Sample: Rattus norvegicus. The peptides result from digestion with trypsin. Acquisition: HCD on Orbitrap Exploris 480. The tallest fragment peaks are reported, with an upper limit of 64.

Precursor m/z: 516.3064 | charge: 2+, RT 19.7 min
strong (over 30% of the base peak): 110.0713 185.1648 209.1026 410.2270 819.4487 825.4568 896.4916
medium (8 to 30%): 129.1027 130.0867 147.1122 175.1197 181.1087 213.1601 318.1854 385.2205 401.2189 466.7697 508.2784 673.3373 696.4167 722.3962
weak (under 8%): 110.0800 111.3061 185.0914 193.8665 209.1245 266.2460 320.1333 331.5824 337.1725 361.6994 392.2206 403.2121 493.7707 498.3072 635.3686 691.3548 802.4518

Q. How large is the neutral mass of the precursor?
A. In daltons, 1030.598, from (m/z − 1.00728) × 2.

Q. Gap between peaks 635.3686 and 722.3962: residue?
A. Difference 87.0276, in line with serine (S) (residue mass 87.0320).

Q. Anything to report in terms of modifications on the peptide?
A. Negative.

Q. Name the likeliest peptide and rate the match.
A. VLPSHITHK, firm

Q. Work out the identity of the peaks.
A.
m/z 410.2270: y7++
m/z 819.4487: y7+
m/z 185.1648: a2+
m/z 110.0713: immonium H
m/z 401.2189: y7-H2O++
m/z 213.1601: b2+
m/z 722.3962: y6+
m/z 466.7697: y8++
m/z 129.1027: y1-H2O+
m/z 147.1122: y1+
m/z 130.0867: y1-NH3+
m/z 385.2205: y3+
m/z 318.1854: y5++
m/z 498.3072: y4+
m/z 635.3686: y5+
m/z 185.0914: internal PS
m/z 361.6994: y6++

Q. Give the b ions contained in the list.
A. b2.

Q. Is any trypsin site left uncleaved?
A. No.